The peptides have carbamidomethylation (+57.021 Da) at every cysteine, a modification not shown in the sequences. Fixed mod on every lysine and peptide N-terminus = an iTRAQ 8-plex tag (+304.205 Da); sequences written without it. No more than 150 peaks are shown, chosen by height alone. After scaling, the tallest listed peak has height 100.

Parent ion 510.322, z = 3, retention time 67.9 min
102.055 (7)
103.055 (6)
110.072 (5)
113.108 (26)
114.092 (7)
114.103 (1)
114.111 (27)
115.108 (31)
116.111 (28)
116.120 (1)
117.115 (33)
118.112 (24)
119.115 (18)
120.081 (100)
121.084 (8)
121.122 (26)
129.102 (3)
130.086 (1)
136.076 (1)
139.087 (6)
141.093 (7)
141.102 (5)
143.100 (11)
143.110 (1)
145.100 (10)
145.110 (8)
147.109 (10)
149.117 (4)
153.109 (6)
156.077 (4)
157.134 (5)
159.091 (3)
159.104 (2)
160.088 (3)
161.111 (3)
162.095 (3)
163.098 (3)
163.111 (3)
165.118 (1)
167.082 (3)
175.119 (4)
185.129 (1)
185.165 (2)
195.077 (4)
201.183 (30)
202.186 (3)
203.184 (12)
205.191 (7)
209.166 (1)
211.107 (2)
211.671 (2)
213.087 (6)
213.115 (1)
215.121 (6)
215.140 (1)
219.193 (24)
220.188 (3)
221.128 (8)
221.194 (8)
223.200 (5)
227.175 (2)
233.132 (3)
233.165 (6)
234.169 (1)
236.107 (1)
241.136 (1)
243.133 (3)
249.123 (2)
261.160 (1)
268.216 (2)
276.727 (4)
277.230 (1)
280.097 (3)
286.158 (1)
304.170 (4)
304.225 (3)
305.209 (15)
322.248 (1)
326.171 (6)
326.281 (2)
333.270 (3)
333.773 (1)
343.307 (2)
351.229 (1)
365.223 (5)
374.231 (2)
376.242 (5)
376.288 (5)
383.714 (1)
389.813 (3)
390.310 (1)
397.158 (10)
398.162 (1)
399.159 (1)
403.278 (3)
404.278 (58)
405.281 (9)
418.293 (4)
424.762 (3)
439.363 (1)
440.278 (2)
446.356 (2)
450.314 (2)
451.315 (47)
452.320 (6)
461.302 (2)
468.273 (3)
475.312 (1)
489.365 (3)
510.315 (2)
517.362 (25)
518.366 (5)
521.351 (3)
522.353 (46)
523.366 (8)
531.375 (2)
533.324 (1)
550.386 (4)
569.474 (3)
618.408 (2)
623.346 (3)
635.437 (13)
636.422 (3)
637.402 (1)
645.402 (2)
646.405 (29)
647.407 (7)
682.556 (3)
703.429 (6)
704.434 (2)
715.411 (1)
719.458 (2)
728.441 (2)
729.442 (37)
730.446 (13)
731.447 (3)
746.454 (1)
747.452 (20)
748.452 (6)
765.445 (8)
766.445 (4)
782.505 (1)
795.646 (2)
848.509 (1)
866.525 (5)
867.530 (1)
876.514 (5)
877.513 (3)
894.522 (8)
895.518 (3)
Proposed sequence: VLETFLAK
Match confidence: high
Alternative assignments: none
PTMs: only the fixed ones
Formula: C58[13C]14H121N15[15N]2O18
Bond coverage: 7 of 7
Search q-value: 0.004
Protein match: E3 ubiquitin/ISG15 ligase TRIM25 (TRIM25, Q14258)
Protein's organism: Homo sapiens
Marked peaks: 102.06 = imm. E, 113.11 = tag reporter, 114.10 = tag reporter, 114.11 = tag reporter, 115.11 = tag reporter, 116.11 = tag reporter, 116.12 = tag reporter, 117.12 = tag reporter, 118.11 = tag reporter, 119.12 = tag reporter, 121.12 = tag reporter, 157.13 = int. LA-CO, 185.13 = int. LA, 215.14 = int. LE-CO, 221.13 = int. TF-CO, 233.17 = int. FL-CO, 234.17 = int. FL-CO+i, 243.13 = int. LE, 249.12 = int. TF, 261.16 = int. FL, 305.21 = whole tag, 376.29 = a1, 404.28 = b1, 405.28 = b1+i, 451.32 = y1, 452.32 = y1+i, 489.37 = a2, 517.36 = b2, 518.37 = b2+i, 522.35 = y2, 618.41 = a3, 635.44 = y3, 646.41 = b3, 647.41 = b3+i, 719.46 = a4, 729.44 = b4-H2O, 730.45 = b4-H2O+i, 731.45 = b4-H2O+2i, 747.45 = b4, 748.45 = b4+i, 782.51 = y4, 866.53 = y5-NH3, 867.53 = y5-NH3+i, 876.51 = b5-H2O, 877.51 = b5-H2O+i, 894.52 = b5, 895.52 = b5+i

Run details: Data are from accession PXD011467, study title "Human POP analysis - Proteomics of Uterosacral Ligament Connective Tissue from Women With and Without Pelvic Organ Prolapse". The origin of the sample is Homo sapiens. Recorded for this sample: material: uterosacral ligament connective tissue. Digestion of the proteins employed trypsin. Instrument for these spectra: Q Exactive.